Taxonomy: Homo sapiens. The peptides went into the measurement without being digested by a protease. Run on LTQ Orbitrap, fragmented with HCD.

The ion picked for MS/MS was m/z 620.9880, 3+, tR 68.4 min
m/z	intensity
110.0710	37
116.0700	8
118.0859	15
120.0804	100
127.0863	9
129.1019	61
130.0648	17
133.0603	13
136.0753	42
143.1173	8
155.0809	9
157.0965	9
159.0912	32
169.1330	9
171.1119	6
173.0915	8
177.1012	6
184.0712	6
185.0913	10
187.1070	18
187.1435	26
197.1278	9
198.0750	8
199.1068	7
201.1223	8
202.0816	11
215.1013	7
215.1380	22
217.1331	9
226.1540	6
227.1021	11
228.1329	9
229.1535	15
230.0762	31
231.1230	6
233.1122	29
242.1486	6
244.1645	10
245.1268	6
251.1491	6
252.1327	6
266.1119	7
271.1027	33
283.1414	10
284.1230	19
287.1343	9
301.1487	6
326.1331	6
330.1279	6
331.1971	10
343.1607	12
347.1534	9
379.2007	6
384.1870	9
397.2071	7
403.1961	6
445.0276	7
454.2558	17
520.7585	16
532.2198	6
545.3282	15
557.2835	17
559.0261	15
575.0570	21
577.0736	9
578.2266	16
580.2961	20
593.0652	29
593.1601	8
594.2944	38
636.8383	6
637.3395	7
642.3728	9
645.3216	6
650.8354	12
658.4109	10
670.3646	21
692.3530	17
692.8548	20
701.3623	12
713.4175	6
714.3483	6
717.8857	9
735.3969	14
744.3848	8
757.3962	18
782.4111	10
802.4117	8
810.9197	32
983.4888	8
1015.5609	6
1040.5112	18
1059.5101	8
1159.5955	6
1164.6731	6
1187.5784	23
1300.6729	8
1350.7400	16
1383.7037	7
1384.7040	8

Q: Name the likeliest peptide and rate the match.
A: SGKFHISPEGFLTINDV, probability 99%

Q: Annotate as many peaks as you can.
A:
110.07 → imm(H)
118.09 → y1
120.08 → imm(F)
215.10 → y2-H2O
233.11 → y2
266.11 → int. PEG-H2O
284.12 → int. PEG
330.13 → y3-NH3
343.16 → int. IND
347.15 → y3
379.20 → b7(2+)
403.20 → b4-NH3
520.76 → b10(2+)
557.28 → b5
594.29 → b11(2+)
642.37 → a6
645.32 → int. PEGFLT
650.84 → b12(2+)
670.36 → b6
692.35 → b13-H2O(2+)
692.85 → b13-H2O(2+) 13C
701.36 → b13(2+)
757.40 → b7
983.49 → b9
1040.51 → b10
1187.58 → b11
1300.67 → b12
1383.70 → b13-H2O
1384.70 → b13-H2O 13C

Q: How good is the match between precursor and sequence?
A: The calculated value is m/z 620.9879, and the resulting error is +0.2 ppm.

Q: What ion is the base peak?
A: Peak m/z 120.0804 -> imm(F): the immonium ion of phenylalanine.